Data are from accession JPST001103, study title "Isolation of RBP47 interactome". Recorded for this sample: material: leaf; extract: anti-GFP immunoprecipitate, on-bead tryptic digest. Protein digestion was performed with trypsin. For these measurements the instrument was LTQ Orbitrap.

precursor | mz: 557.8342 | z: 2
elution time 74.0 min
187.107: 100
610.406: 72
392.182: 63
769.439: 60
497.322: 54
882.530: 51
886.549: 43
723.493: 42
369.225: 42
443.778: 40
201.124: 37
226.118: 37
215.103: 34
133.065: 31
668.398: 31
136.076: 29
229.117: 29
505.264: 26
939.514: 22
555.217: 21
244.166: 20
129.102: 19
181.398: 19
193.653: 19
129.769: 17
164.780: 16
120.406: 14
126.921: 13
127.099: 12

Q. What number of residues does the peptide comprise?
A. Residues: 9.

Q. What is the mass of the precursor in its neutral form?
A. The value is 1113.654 Da, the product of (m/z − 1.00728) and 2.

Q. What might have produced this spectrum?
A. DIYLLKPPR
Match confidence: firm, 99%

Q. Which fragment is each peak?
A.
136.076,imm Y
201.124,a2
229.117,b2
369.225,y3
392.182,b3
443.778,y7²⁺
497.322,y4
505.264,b4
610.406,y5
723.493,y6
886.549,y7

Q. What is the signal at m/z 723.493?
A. m/z 723.493 is due to y6, that is, the last 6 residues (LLKPPR), charge 1+.

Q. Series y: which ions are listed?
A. y3, y4, y5, y6 and y7.

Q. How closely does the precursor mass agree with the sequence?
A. m/z (calc) = 557.8346; error = -0.7 ppm.